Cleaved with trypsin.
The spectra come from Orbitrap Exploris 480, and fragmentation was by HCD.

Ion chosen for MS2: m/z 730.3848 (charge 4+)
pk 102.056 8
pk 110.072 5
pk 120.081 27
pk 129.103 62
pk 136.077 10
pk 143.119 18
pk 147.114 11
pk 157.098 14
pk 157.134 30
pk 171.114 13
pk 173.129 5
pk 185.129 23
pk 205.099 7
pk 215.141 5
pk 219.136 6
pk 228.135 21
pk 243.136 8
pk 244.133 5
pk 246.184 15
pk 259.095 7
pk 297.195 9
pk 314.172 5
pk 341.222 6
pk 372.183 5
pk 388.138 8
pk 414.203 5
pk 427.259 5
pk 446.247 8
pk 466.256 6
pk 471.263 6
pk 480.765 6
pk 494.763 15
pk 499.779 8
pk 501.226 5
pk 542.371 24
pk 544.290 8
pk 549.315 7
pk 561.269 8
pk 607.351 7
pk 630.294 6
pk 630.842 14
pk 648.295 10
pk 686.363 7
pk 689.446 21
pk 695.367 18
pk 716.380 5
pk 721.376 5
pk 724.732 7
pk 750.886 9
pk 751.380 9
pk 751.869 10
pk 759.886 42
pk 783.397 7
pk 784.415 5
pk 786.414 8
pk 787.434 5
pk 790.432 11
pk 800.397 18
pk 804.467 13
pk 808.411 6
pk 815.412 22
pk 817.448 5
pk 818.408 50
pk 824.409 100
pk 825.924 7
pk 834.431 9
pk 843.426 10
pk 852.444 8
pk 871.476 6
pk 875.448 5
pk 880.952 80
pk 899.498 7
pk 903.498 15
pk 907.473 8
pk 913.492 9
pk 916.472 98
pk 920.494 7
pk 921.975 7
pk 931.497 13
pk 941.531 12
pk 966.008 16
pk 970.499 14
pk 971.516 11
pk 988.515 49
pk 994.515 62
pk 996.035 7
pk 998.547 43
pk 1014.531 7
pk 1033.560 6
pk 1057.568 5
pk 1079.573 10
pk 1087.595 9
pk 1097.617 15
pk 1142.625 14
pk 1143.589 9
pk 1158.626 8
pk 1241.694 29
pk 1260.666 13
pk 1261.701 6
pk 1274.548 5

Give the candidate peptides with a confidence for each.
FGLQDSLGIGVAIEEEYVGHDFPAKVK - 0.99

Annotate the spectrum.
102.056 imm. E; 110.072 imm. H; 120.081 imm. F; 129.103 y1-H2O; 136.077 imm. Y; 143.119 int(GL-CO); 147.114 y1; 157.098 int(GV); 171.114 int(GL); 205.099 b2; 215.141 int(IE-CO); 228.135 int(GIG); 243.136 int(IE); 246.184 y2; 259.095 int(EE); 297.195 int(PAK); 314.172 int(AIE); 341.222 int(LGIG); 388.138 int(EEE); 414.203 int(GLQD); 446.247 b4; 471.263 y8²⁺; 499.779 y9²⁺; 501.226 int(IEEE); 542.371 y5; 549.315 y10²⁺; 561.269 b5; 630.294 b6-H2O; 630.842 y11²⁺; 648.295 b6; 686.363 y12-H2O²⁺; 689.446 y6; 695.367 y12²⁺; 750.886 y13-H2O²⁺; 751.380 y13-NH3²⁺; 759.886 y13²⁺; 787.434 y7-NH3; 800.397 b8-H2O; 804.467 y7; 815.412 y14-H2O²⁺; 818.408 b8; 824.409 y14²⁺; 880.952 y15²⁺; 903.498 a9; 907.473 y16-H2O²⁺; 913.492 b9-H2O; 916.472 y16²⁺; 931.497 b9; 941.531 y8; 966.008 y17²⁺; 970.499 b10-H2O; 988.515 b10; 994.515 y18²⁺; 998.547 y9; 1079.573 y20²⁺; 1087.595 b11; 1097.617 y10; 1158.626 b12; 1260.666 y11
Probably mixed in: LALELDMIDKVIS (2+), giving 185.129 b2; 219.136 y2; 427.259 b4; 786.414 b7; 899.498 b8; 1014.531 b9; 1033.560 y9; 1142.625 b10; 1241.694 b11